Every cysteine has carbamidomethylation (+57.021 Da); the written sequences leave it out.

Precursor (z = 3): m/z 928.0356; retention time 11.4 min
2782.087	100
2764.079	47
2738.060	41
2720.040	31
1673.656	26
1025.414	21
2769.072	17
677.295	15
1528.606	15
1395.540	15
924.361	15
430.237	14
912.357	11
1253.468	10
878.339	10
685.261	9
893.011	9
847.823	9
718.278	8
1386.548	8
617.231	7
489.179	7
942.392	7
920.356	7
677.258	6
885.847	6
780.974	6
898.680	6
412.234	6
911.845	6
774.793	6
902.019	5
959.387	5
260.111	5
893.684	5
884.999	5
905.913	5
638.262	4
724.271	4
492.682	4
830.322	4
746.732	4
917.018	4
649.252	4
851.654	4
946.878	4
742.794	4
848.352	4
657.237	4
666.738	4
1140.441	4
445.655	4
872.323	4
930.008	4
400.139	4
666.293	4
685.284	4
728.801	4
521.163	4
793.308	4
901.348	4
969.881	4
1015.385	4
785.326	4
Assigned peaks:
- precursor, 2782.09
- y9, 1025.41
- y6, 677.30
- b14, 1528.61
- y8, 924.36
- y4, 430.24
- y23-17^2+, 1253.47
- b6, 718.28
- b12, 1386.55
- b5, 617.23
- b4, 489.18
- b8-18, 942.39
- y4-18, 412.23
- y17^2+, 911.85
- y18-18^2+, 959.39
- b2, 260.11
- y10, 1140.44
Ranking: {"MQDNQTELETTAAANDTSCSCPSAR plus an aluminium ion in place of three protons (+23.958 Da), site not determined": "fairly high, 90%"}
From protein: DUF883 domain-containing protein (Amuc_0162, B2ULW2)
Protein positions: 1-25
Observed mass: 2781.085 Da

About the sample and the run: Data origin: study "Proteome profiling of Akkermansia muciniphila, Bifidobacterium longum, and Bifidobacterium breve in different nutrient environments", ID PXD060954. The biological material was derived from Akkermansia muciniphila ATCC BAA-835. Recorded for this sample: strain: ATCC BAA-835; treatment: monoculture; medium: BHI base medium; material: cell pellet; time: 24 h. Digestion of the proteins employed trypsin. MS instrument: timsTOF Pro.